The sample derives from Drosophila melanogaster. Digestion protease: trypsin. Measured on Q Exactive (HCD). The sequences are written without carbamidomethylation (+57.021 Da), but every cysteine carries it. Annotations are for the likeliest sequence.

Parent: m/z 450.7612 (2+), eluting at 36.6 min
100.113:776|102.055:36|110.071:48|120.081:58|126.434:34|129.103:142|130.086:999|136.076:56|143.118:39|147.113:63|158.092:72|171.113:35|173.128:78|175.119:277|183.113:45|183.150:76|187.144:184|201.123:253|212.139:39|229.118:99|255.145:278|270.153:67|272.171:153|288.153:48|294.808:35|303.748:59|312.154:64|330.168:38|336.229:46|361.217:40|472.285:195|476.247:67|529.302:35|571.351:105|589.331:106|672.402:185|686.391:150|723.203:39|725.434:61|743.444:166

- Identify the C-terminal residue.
  R (arginine).

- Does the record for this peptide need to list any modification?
  Modifications to report: none.

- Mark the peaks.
  158.09	y1-NH3
175.12	y1
187.14	a2
361.22	y3
476.25	y4
589.33	y5
686.39	y6

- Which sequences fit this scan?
  TIPLDSVR, 99%